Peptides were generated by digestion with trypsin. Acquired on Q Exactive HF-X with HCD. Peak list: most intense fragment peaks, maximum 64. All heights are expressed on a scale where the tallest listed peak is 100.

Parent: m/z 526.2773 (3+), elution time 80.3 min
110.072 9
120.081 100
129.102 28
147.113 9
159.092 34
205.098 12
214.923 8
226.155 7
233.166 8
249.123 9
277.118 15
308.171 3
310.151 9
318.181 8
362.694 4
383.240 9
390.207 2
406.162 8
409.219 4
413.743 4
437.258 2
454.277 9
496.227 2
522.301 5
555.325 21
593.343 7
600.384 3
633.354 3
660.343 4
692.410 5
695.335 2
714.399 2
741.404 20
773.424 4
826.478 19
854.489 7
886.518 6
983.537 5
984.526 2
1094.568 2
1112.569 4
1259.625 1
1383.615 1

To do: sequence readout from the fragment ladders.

The precursor ion (m/z 526.2773, charge 3+) has a neutral mass of 1575.810 Da.

The y ladder begins at 19.018 (water plus a proton) and is read from the C-terminus:
y1 147.113: +128.095 = K
y3 383.240: +236.127 = a gap, perhaps H + V
y4 454.277: +71.037 = A
y5 555.325: +101.048 = T
y6 741.404: +186.079 = W
y7 854.489: +113.085 = L/I
y8 983.537: +129.048 = E
y9 1112.569: +129.032 = E
What is left from the last y ion to MH+: 464.25 = an unassigned stretch

For the b series, read from the N-terminus and start from a proton (1.007):
b2 205.098: +204.091 = a gap, perhaps F + G
b3 318.181: +113.083 = L/I

Between the cleavages of b 318.181 and y 1112.569, by the precursor mass: 147.07 = F

Result: (204.091 Da)LFEELWTA(236.127 Da)K, incomplete where a mass is shown. Any L could be I.

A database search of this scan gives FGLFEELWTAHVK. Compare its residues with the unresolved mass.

Gap 204.091 -> FG (204.090)
Gap 236.127 -> HV (236.127)
Its calculated mass is 1575.809 Da, and the precursor gives 1575.810.

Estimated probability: 99%
Fragment matches: y1 = 147.113, y3 = 383.240, y4 = 454.277, y5 = 555.325, y6 = 741.404, y7 = 854.489, y8 = 983.537, y9 = 1112.569, b2 = 205.098, b3 = 318.181, y1-H2O = 129.102, y6-NH3++ = 362.694, y9-H2O = 1094.568, int FE-CO = 249.123, int FE = 277.118, int AHV = 308.171, int TAH = 310.151, int FEE = 406.162, int TAHV = 409.219, int WTAH = 496.227, H immonium = 110.072, F immonium = 120.081, W immonium = 159.092